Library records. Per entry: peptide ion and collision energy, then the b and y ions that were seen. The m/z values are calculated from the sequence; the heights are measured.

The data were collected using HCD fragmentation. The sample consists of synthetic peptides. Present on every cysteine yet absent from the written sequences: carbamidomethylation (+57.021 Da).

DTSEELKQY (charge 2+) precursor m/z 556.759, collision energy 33
(182.08,749)[y1] (217.08,999)[b2]
(304.11,50)[b3] (310.14,370)[y2]
(433.16,50)[b4] (438.23,689)[y3]
(551.32,360)[y4] (562.20,210)[b5]
(675.28,140)[b6] (680.36,330)[y5]
(809.40,190)[y6] (896.44,460)[y7]
(931.44,280)[b8]

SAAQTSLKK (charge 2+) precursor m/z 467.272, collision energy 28
(147.11,240)[y1] (159.08,659)[b2]
(230.11,200)[b3] (275.21,100)[y2]
(352.72,50)[y6²⁺] (358.17,60)[b4]
(388.24,729)[y7²⁺] (388.29,40)[y3]
(423.76,250)[y8²⁺] (475.32,150)[y4]
(546.25,20)[b6] (576.37,549)[y5]
(659.34,20)[b7] (704.43,420)[y6]
(775.47,999)[y7] (787.43,30)[b8]
(846.50,50)[y8]

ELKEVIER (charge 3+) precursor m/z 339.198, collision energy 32
(175.12,579)[y1] (243.13,40)[b2]
(304.16,999)[y2] (371.23,40)[b3]
(417.25,599)[y3] (500.27,60)[b4]
(516.31,70)[y4] (645.36,60)[y5]

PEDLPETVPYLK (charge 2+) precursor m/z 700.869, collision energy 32
(147.11,140)[y1] (227.10,270)[b2]
(260.20,150)[y2] (342.13,999)[b3]
(423.26,30)[y3] (455.21,230)[b4]
(473.77,50)[y8²⁺] (520.31,799)[y4]
(552.27,20)[b5] (619.38,40)[y5]
(681.31,20)[b6] (720.43,60)[y6]
(849.47,40)[y7] (881.43,40)[b8]
(946.52,669)[y8] (1059.61,60)[y9]
(1174.64,120)[y10] (1303.68,60)[y11]

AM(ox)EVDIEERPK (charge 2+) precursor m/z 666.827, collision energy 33
(219.08,609)[b2] (244.17,110)[y2]
(348.12,519)[b3] (386.22,20)[y6²⁺]
(400.27,140)[y3] (443.74,20)[y7²⁺]
(447.19,90)[b4] (493.27,50)[y8²⁺]
(529.31,270)[y4] (557.79,100)[y9²⁺]
(562.22,80)[b5] (631.31,110)[y10²⁺]
(658.35,450)[y5] (675.30,20)[b6]
(771.44,440)[y6] (886.46,999)[y7]
(985.53,460)[y8] (1089.49,40)[b9]
(1114.57,669)[y9]

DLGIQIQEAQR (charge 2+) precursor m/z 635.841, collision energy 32
(175.12,120)[y1] (229.12,330)[b2]
(286.14,819)[b3] (303.18,60)[y2]
(316.16,10)[y5²⁺] (374.21,160)[y3]
(399.22,120)[b4] (436.73,20)[y7²⁺]
(503.26,200)[y4] (527.28,50)[b5]
(631.32,519)[y5] (640.37,30)[b6]
(744.40,619)[y6] (872.46,999)[y7]
(985.54,70)[y8] (1042.56,290)[y9]

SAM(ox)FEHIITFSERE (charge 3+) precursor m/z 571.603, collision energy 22
(148.06,90)[y1] (159.08,270)[b2]
(260.62,20)[y4²⁺] (304.16,20)[y2]
(306.11,80)[b3] (334.16,140)[y5²⁺]
(360.14,70)[b6²⁺] (384.68,160)[y6²⁺]
(416.69,250)[b7²⁺] (433.20,80)[y3]
(441.22,50)[y7²⁺] (453.18,10)[b4]
(473.23,200)[b8²⁺] (497.76,20)[y8²⁺]
(520.24,350)[y4] (523.75,230)[b9²⁺]
(566.29,170)[y9²⁺] (582.22,20)[b5]
(597.29,40)[b10²⁺] (630.81,90)[y10²⁺]
(640.80,20)[b11²⁺] (667.30,380)[y5]
(704.35,559)[y11²⁺] (719.28,100)[b6]
(768.35,729)[y6] (777.87,999)[y12²⁺]
(813.39,70)[y13²⁺] (832.37,260)[b7]
(881.44,150)[y7] (945.45,120)[b8]
(994.52,20)[y8] (1046.50,60)[b9]